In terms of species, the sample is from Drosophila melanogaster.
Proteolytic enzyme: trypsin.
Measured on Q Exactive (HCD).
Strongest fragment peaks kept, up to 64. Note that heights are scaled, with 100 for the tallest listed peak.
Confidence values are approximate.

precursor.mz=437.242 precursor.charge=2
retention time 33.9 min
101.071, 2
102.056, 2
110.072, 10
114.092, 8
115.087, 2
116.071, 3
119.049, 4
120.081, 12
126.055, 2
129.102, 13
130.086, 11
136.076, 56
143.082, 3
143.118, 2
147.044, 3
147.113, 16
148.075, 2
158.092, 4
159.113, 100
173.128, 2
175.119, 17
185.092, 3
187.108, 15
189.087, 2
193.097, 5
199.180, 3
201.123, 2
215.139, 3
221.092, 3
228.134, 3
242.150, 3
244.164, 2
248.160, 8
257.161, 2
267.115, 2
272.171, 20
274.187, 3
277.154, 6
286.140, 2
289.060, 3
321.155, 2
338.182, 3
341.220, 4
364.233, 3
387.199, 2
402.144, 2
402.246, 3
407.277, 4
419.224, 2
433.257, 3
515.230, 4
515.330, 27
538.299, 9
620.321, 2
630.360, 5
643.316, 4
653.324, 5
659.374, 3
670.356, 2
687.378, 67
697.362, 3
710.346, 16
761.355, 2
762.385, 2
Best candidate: SVGDLQVR - very strong, 99%
PTMs: none | Elemental formula: C36H64N12O13 | Calculated mass: 872.4716 Da | Share of listed intensity explained: 48% | Cleavages seen: 6 of 7 | From protein: GM15303p (Polr1G, Q9V493) | Residues: 78-85 | Precursor neutral mass: 872.469 Da
Explained peaks: 175.12 -> y1, 274.19 -> y2, 402.25 -> y3, 515.33 -> y4, 630.36 -> y5, 687.38 -> y6, 187.11 -> b2, 158.09 -> y1-NH3, 257.16 -> y2-NH3, 670.36 -> y6-NH3, 159.11 -> a2, 228.13 -> QV internal, 242.15 -> LQ internal, 286.14 -> GDL internal, 341.22 -> LQV internal, 101.07 -> Q immonium